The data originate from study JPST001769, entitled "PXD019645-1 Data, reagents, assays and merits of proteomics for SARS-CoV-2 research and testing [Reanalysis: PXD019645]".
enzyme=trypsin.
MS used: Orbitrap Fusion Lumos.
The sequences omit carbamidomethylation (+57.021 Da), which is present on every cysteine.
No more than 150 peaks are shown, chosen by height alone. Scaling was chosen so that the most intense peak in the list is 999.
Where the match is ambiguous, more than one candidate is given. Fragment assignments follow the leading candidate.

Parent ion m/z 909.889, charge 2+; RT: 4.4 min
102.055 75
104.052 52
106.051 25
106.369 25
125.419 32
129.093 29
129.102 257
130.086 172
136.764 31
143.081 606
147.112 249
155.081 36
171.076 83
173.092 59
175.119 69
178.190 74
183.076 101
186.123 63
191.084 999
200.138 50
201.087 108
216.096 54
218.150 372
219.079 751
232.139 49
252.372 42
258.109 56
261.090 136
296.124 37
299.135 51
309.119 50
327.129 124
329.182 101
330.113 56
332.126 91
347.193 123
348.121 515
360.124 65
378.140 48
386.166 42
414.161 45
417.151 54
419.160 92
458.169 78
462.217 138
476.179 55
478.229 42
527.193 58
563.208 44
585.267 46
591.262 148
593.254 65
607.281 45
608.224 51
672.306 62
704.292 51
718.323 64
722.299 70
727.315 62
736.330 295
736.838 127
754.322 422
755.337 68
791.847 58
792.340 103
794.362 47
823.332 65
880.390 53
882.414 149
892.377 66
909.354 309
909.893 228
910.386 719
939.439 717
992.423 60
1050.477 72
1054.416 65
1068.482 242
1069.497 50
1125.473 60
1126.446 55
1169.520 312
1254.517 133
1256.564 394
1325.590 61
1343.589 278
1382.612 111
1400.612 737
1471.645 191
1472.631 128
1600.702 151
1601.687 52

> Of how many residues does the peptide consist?
It has 17 residues.

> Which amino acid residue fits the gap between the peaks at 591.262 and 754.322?
They sit 163.060 apart, and that matches tyrosine (Y) (residue mass 163.063).

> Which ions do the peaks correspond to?
147.112 -> y1 +K, 218.150 -> y2 +A, 347.193 -> y3 +E, 462.217 -> y4 +D, 591.262 -> y5 +E, 754.322 -> y6 +Y, 882.414 -> y7 +K, 939.439 -> y8 +G, 1068.482 -> y9 +E, 1169.520 -> y10 +T, 585.267 -> y10^2, 1256.564 -> y11 +S, 1343.589 -> y12 +S, 672.306 -> y12^2, 1400.612 -> y13 +G, 1471.645 -> y14 +A, 736.330 -> y14^2, 1600.702 -> y15 +E, 219.079 -> b2 +SM, 348.121 -> b3 +E, 419.160 -> b4 +A, 476.179 -> b5 +G, 563.208 -> b6 +S, 129.102 -> y1-H2O, 130.086 -> y1-NH3, 200.138 -> y2-H2O, 329.182 -> y3-H2O, 1050.477 -> y9-H2O, 1325.590 -> y12-H2O, 1382.612 -> y13-H2O, 727.315 -> y14-H2O^2, 791.847 -> y15-H2O^2, 792.340 -> y15-NH3^2, 330.113 -> b3-H2O, 458.169 -> b5-H2O, 191.084 -> a2, 173.092 -> EA-CO internal, 183.076 -> EA-H2O internal, 186.123 -> GK internal, 201.087 -> EA internal, 216.096 -> AGS internal, 258.109 -> EAG internal, 261.090 -> ME internal, 332.126 -> MEA internal, 478.229 -> EGKY internal, 102.055 -> E immonium, 104.052 -> M immonium, 736.838 -> y14^2 M+1

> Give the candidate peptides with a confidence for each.
SMEAGSSTEGKYEDEAK
ID confidence: very high, 99%

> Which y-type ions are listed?
y1, y2, y3, y4, y5, y6, y7, y8, y9, y10, y11, y12, y13, y14 and y15.